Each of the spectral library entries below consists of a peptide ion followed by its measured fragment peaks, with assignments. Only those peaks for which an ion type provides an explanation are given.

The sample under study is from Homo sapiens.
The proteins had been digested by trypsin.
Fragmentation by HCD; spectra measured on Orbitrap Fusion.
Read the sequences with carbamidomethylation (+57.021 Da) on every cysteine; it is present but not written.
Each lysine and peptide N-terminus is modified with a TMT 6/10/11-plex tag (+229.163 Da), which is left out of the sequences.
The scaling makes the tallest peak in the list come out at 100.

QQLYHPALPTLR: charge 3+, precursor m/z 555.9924
<peaks>
767.478|100.0 (y7)
762.435|72.8 (b4)
599.373|52.5 (b3)
110.071|52.1 (immonium H)
486.302|32.4 (y4)
670.425|20.5 (y6)
899.495|16.2 (b5)
136.076|14.7 (immonium Y)
169.097|14.6 (int. PA)
384.242|14.2 (y7(2+))
450.250|12.9 (b5(2+))
734.441|10.8 (a4)
175.119|8.3 (y1)
871.499|7.1 (a5)
904.537|7.1 (y8)
534.296|7.0 (b7(2+))
571.377|6.1 (a3)
469.277|5.8 (y4-17)
282.181|5.1 (int. PAL)
358.229|5.0 (b1)
141.102|4.8 (int. PA-28)
590.838|4.4 (b8(2+))
443.767|3.6 (y8-18(2+))
230.170|3.5 (tag ion)
750.453|2.7 (y7-17)
273.134|2.4 (int. YH-28)
452.772|2.3 (y8(2+))
235.119|2.1 (int. HP)
498.777|1.9 (b6(2+))
158.092|1.6 (y1-17)
458.293|1.6 (a2)
271.176|1.4 (y2-17)
681.385|1.3 (b10-18(2+) isotope)
301.129|1.3 (int. YH)
680.882|1.3 (b10-18(2+))
582.360|1.2 (y5-17)
749.467|1.1 (y7-18)
</peaks>
Chance of being right: 99%

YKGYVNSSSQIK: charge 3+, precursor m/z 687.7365
<peaks>
376.275|100.0 (y1)
682.065|99.1 (precursor-17(3+))
230.170|79.3 (tag ion)
592.347|69.0 (b6(2+))
489.360|58.8 (y2)
704.452|48.5 (y4)
485.792|47.6 (b4(2+))
992.558|43.9 (y7)
535.326|42.4 (b5(2+))
679.381|39.3 (b8(2+))
635.864|39.2 (b7(2+))
786.926|39.2 (b10(2+))
878.517|35.0 (y6)
791.486|34.3 (y5)
681.733|32.0 (precursor-18(3+))
722.895|30.6 (b9(2+))
617.419|26.7 (y3)
843.469|16.7 (b11(2+))
777.920|14.9 (b10-18(2+))
1091.623|14.4 (y8)
404.259|13.7 (b3(2+))
970.574|12.9 (b4)
1183.683|11.3 (b6)
834.985|11.0 (y11(2+))
713.889|10.3 (b9-18(2+))
670.376|10.0 (b8-18(2+))
1070.642|8.1 (b5 isotope)
1069.643|8.1 (b5)
600.387|7.9 (y3-17)
393.234|7.6 (b1)
</peaks>
Chance of being right: 99%